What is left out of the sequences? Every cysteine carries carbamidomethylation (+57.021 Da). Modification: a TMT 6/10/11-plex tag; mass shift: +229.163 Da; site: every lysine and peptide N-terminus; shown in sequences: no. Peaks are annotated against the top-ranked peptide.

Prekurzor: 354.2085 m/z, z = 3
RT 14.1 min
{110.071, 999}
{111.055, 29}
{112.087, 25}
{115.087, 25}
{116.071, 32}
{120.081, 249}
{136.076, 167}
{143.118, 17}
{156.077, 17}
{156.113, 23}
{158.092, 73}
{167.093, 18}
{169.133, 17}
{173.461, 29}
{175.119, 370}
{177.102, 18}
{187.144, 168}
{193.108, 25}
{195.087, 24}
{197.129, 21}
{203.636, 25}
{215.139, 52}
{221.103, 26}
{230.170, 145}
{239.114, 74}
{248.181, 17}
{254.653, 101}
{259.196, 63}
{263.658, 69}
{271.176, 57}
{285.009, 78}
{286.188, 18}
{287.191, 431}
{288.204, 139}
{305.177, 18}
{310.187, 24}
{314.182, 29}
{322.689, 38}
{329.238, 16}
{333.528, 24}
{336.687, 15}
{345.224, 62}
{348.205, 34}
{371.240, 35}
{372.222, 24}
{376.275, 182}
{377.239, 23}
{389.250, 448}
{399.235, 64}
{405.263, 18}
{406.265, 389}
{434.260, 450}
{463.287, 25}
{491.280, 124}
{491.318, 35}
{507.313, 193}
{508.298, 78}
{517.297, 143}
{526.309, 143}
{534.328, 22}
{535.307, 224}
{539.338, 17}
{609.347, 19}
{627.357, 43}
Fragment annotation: {"y1+": 175.119, "y2+": 288.204, "y3+": 389.250, "y4+": 526.309, "y4++": 263.658, "y5+": 627.357, "y5++": 314.182, "b1+": 287.191, "b2+": 434.260, "b3+": 535.307, "b4++": 336.687, "y1-NH3+": 158.092, "y2-NH3+": 271.176, "y3-H2O+": 371.240, "y3-NH3+": 372.222, "y4-H2O+": 508.298, "y4-H2O++": 254.653, "y5-H2O+": 609.347, "y5-H2O++": 305.177, "b3-H2O+": 517.297, "a1+": 259.196, "a2+": 406.265, "a3+": 507.313, "p-H2O+++": 348.205, "int TL-CO": 187.144, "int TL-H2O": 197.129, "int TL": 215.139, "int TH-H2O": 221.103, "int TH": 239.114, "imm H": 110.071, "imm R-NH3": 112.087, "imm F": 120.081, "cleaved tag": 230.170}
Proposed peptide: GFTHTLR [confident, 99%]
Formula: C45[13C]4H78N13[15N]O12
Theoretical neutral mass: 1059.6028 Da
Intensity explained: 81%
Bond coverage: 6 of 6
Protein: WD repeat-containing protein 91 (WDR91, A4D1P6)
Residues: 20-26

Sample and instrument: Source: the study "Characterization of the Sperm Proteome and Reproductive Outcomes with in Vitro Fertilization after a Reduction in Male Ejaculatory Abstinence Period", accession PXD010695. Species: Homo sapiens. Digest: trypsin. The measurements used Orbitrap Fusion as the mass spectrometer and HCD for fragmentation.